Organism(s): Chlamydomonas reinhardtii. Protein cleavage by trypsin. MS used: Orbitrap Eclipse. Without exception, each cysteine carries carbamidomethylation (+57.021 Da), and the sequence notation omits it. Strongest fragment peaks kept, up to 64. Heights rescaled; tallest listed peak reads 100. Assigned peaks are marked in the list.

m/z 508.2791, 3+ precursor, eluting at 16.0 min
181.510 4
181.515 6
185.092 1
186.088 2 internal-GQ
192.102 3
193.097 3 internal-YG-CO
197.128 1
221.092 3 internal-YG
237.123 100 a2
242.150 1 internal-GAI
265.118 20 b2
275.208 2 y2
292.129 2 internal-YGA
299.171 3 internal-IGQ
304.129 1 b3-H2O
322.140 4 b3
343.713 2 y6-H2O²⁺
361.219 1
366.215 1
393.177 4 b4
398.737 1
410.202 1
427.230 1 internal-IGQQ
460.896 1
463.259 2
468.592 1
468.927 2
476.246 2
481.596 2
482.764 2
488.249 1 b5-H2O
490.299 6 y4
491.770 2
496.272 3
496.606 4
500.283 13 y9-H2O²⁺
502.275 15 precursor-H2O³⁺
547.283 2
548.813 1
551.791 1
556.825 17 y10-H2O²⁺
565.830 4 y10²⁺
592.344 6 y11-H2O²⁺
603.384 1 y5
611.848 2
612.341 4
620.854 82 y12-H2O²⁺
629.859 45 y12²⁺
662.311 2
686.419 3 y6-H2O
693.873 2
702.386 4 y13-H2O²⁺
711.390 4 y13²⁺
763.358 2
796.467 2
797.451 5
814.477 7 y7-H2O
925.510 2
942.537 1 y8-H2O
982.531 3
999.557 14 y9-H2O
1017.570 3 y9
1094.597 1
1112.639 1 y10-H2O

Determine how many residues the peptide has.
The peptide is 14 residues long.

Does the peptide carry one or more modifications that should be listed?
No, none to report.

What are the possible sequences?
{"TYGAIGQQTLSQKK": 0.99}
Apparently also in the isolation window: KKGM[Oxidation]QGLTDADVSR (3+, m/z 507.93): 361.219 -> y3; 476.246 -> y4; 547.283 -> y5; 662.311 -> y6; 763.358 -> y7